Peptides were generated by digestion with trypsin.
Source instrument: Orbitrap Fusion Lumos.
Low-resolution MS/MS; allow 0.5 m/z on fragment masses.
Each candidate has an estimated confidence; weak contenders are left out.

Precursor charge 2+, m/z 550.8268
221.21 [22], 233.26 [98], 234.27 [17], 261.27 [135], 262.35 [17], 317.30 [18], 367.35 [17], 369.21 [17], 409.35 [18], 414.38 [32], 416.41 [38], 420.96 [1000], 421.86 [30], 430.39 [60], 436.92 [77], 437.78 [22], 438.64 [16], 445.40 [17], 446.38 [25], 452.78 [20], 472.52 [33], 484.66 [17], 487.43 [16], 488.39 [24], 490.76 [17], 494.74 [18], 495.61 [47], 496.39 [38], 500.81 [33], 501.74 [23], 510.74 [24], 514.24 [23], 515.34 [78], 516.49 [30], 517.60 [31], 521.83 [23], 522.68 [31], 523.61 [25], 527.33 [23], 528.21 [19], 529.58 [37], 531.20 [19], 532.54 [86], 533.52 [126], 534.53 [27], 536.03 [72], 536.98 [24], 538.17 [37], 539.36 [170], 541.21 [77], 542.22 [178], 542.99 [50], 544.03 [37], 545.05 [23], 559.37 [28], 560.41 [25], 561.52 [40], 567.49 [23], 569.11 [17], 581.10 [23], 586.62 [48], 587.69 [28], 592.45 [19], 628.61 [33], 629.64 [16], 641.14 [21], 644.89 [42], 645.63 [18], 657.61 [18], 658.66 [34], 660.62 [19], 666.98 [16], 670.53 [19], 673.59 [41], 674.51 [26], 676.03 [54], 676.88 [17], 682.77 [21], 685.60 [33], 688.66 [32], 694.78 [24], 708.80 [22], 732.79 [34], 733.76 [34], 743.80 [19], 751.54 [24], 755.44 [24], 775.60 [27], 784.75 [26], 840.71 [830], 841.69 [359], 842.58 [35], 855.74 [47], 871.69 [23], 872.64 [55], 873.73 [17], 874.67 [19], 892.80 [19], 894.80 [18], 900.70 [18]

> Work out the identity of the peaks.
y4 = 416.41 | y6 +LV = 628.61 | y8 +PD = 840.71 | y8²⁺ = 420.96 | b2 +FI = 261.27 | b5 +PDL = 586.62 | b6 +V = 685.60 | b7 +V = 784.75 | b8 +A = 855.74 | a2 = 233.26 | precursor-H2O²⁺ = 542.22 | y6 13C = 629.64 | y8 13C = 841.69

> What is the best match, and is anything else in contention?
FIPDLVVAAR
Probability correct: 0.99

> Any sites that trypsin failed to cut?
There are none.